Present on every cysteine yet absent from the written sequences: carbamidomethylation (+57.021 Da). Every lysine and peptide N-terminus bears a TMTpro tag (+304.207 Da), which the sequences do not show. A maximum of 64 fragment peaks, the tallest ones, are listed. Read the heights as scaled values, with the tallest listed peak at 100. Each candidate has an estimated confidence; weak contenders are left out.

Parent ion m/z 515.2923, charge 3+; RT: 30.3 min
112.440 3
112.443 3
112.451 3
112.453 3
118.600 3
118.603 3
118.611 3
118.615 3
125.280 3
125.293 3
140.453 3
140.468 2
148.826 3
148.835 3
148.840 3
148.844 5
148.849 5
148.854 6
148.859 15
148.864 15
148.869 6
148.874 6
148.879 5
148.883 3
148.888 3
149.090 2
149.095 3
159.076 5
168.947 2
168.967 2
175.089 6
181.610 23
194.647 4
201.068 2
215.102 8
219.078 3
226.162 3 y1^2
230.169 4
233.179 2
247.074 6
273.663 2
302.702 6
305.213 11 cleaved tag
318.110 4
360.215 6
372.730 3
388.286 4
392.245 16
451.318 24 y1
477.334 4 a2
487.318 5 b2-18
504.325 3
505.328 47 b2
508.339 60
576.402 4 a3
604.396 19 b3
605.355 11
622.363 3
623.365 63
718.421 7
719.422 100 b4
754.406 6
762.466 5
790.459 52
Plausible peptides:
1. LSVDMENK (confidence 80%)

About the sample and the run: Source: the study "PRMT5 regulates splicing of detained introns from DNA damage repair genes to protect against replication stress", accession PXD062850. Source organism: Homo sapiens. Conditions of this sample: material: Merkel cell carcinoma cells. The peptides come from proteins digested with trypsin. The fragmentation method was HCD, and the measurements were made on Orbitrap Eclipse.